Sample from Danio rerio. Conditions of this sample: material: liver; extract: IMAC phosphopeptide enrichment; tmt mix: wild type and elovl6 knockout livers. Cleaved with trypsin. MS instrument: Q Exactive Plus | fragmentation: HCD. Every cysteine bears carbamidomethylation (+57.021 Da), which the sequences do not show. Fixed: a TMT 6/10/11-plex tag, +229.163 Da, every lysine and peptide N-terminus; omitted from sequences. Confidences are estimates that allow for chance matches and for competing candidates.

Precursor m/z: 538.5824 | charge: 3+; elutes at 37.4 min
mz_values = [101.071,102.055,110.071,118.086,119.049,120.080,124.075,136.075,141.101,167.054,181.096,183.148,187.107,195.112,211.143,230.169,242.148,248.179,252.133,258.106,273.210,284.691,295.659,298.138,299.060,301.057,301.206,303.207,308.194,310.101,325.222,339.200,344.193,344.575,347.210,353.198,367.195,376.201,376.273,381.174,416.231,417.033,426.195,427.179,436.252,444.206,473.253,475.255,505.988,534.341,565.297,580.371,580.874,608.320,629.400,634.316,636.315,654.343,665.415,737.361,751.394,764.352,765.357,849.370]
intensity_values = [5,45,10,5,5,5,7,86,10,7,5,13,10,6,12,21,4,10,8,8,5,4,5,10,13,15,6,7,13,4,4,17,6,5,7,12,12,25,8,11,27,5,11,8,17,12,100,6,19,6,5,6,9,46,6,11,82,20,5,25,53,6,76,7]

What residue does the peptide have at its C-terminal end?
Valine, i.e. V.

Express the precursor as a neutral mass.
1612.725 Da, calculated as (m/z − 1.00728) × 3.

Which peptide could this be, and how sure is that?
#1 ADGYEPPIQES[Phospho]V, high

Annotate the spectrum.
118.086 = y1, 849.370 = y7, 301.206 = b1, 416.231 = b2, 473.253 = b3, 636.315 = b4, 765.357 = b5, 187.107 = y2-H3PO4, 444.206 = y4-H3PO4, 654.343 = y6-H3PO4, 751.394 = y7-H3PO4, 273.210 = a1, 608.320 = a4, 737.361 = a5, 183.148 = internal PI-CO, 195.112 = internal PP, 211.143 = internal PI, 242.148 = internal IQ, 258.106 = internal QE, 308.194 = internal PPI, 339.200 = internal PIQ, 436.252 = internal PPIQ, 565.297 = internal PPIQE, 101.071 = imm. Q, 102.055 = imm. E, 136.075 = imm. Y, 230.169 = cleaved tag

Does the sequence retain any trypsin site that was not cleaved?
Missed sites: 0.

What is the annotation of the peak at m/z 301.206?
The peak at m/z 301.206 is the ion b1, which here means the first residue (A), charge 1+.

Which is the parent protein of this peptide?
Small ribosomal subunit protein eS1 (rps3a, Q6PBY1), residues 256 to 267.